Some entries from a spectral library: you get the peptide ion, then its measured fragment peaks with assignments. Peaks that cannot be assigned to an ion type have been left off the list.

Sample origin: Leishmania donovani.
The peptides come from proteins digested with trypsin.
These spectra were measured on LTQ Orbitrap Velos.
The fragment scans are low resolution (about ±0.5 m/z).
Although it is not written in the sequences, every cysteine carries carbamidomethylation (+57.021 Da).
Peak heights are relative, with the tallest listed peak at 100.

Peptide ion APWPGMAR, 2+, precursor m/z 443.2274
531.26 <100> = y5;
355.11 <29> = b3;
159.10 <29> = immonium W;
717.37 <21> = y6;
168.99 <7> = b2;
407.67 <6> = y7++;
141.05 <6> = a2;
337.08 <5> = b3-H2O;
377.13 <4> = y3;
175.04 <4> = y1
Match confidence: 0.99

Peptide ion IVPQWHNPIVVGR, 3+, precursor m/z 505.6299
213.06 <100> = b2;
185.05 <79> = a2;
652.10 <73> = y11++;
175.10 <21> = y1;
430.29 <17> = y4;
435.08 <17> = y11+++;
640.44 <5> = y6;
754.40 <3> = y7
Match confidence: 0.95

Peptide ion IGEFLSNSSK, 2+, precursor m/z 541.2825
635.31 <100> = y6;
782.42 <93> = y7;
968.43 <63> = y9;
447.17 <48> = b4;
300.14 <30> = b3;
435.16 <29> = y4;
911.39 <28> = y8;
171.10 <27> = b2;
560.33 <25> = b5;
419.27 <18> = a4;
321.15 <15> = y3;
504.32 <9> = y5-H2O;
951.45 <7> = y9-NH3;
629.26 <7> = b6-H2O;
234.12 <6> = y2;
617.38 <6> = y6-H2O;
272.18 <5> = a3;
831.38 <4> = b8-NH3;
429.27 <3> = b4-H2O;
282.18 <3> = b3-H2O
Match confidence: 0.99

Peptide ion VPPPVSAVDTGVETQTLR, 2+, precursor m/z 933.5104
1669.84 <100> = y16;
1119.54 <52> = y10;
1572.81 <35> = y15;
1004.44 <32> = y9;
1218.55 <27> = y11;
884.14 <19> = y17++;
618.22 <18> = y5;
835.37 <17> = y16++;
1651.73 <11> = y16-H2O;
1289.72 <11> = y12;
903.56 <8> = y8;
630.24 <4> = b7-H2O
Match confidence: 0.99